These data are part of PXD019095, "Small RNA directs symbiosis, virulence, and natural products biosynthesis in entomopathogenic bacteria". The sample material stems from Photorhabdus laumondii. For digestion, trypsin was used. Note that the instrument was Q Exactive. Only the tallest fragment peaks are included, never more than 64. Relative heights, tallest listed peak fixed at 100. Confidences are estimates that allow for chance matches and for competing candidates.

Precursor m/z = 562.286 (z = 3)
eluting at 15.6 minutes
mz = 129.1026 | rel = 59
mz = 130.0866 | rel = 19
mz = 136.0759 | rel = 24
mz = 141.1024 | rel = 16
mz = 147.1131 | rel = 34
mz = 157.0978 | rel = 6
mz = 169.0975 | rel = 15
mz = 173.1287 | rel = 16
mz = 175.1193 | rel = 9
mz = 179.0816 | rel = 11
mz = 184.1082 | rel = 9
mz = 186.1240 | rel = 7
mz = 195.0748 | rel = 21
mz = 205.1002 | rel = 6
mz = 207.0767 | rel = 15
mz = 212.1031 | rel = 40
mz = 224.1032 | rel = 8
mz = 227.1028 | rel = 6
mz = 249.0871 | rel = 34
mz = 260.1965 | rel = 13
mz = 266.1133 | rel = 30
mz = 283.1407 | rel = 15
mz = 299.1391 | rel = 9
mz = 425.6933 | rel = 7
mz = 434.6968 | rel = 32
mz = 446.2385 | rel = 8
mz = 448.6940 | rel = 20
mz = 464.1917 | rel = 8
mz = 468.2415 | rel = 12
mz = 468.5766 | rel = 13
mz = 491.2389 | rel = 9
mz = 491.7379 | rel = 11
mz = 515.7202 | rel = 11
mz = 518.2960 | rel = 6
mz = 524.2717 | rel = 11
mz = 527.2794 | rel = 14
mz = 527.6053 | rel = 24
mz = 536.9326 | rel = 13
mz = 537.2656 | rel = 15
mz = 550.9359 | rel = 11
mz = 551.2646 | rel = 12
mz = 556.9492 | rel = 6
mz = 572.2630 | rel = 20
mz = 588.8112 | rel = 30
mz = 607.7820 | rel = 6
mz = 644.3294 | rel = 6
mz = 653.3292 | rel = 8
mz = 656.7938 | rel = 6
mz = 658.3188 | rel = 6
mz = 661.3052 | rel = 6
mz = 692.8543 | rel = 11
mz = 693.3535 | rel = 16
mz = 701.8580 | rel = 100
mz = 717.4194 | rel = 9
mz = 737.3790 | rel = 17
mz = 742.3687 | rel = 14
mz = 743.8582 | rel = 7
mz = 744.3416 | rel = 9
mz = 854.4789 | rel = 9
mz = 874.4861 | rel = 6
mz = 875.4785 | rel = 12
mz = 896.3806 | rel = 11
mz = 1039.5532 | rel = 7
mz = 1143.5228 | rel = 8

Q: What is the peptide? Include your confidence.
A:
#1 NPAPEHGQHTENLLK	99%

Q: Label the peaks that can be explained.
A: 147.1131 is y1 | 260.1965 is y2 | 717.4194 is y6 | 854.4789 is y7 | 1039.5532 is y9 | 588.8112 is y10^2 | 653.3292 is y11^2 | 701.8580 is y12^2 | 468.2415 is y12^3 | 737.3790 is y13^2 | 524.2717 is y14^3 | 212.1031 is b2 | 283.1407 is b3 | 656.7938 is b12^2 | 129.1026 is y1-18 | 130.0866 is y1-17 | 644.3294 is y11-18^2 | 692.8543 is y12-18^2 | 693.3535 is y12-17^2 | 195.0748 is b2-17 | 266.1133 is b3-17 | 184.1082 is a2 | 141.1024 is internal PA-28 | 169.0975 is internal PA | 227.1028 is internal PE | 468.5766 is y12^3 M+1